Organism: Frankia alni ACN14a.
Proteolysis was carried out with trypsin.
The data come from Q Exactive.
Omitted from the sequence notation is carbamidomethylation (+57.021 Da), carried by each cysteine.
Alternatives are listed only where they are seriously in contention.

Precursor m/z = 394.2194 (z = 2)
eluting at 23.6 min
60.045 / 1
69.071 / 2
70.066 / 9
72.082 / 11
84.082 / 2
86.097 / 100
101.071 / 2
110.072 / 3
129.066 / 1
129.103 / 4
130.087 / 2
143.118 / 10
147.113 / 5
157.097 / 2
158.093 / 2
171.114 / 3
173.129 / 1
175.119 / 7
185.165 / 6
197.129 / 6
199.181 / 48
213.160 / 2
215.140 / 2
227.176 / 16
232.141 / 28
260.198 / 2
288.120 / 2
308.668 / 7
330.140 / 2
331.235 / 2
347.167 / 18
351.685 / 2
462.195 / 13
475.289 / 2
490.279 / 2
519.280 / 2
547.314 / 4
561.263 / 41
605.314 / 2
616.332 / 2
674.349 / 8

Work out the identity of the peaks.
{"imm(L/I)": 86.10, "a2": 199.18, "y5": 561.26, "y2": 232.14, "y3": 347.17, "b2": 227.18, "y4": 462.20, "imm(V)": 72.08, "y6": 674.35, "y1": 175.12, "int LV-CO": 185.17, "y1-NH3": 158.09, "y3-NH3": 330.14, "int LV": 213.16}

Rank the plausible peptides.
1. ILVDDGR: 99%

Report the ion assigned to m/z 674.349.
At m/z 674.349: y6, corresponding to the last 6 residues (LVDDGR), charge 1+.

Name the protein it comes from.
Pyruvate kinase (pykA, Q0RH54), residues 124 to 130.

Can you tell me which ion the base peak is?
The peak at m/z 86.097 is the ion imm(L/I), which here means the immonium ion of leucine or isoleucine.